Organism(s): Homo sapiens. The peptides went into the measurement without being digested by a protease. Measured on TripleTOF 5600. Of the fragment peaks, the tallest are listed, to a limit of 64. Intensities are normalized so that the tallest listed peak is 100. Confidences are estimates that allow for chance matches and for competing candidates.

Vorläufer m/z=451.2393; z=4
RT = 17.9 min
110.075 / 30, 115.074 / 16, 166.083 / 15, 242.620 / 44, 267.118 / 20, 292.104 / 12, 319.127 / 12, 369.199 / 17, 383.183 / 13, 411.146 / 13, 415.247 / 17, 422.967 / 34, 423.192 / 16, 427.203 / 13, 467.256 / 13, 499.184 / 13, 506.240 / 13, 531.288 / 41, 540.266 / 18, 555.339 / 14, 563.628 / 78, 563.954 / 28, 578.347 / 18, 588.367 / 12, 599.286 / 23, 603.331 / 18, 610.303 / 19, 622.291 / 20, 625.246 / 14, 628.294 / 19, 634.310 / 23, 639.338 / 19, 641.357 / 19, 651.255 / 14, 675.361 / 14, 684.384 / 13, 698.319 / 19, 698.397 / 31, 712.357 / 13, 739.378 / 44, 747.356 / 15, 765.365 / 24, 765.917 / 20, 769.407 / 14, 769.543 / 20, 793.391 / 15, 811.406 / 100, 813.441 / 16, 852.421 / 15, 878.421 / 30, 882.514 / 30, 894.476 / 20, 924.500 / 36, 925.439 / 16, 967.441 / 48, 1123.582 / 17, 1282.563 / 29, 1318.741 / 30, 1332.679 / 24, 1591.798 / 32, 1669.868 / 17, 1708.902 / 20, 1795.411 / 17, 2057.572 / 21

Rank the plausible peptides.
IPNSELSHLIVDDRHG
Confidence in the match: 0.99
Not ruled out: none in contention

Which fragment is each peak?
ion	m/z
imm(H)	110.08
y4(2+)	242.62
y3	369.20
y15(4+)	422.97
y9(2+)	531.29
y15(3+)	563.63
y15(3+) isotope	563.95
int. PNSELS	628.29
y6	698.32
y13(2+)	739.38
y7-18	793.39
y7	811.41
b8	878.42
y8	924.50
b12	1318.74
y14	1591.80
b15-18	1708.90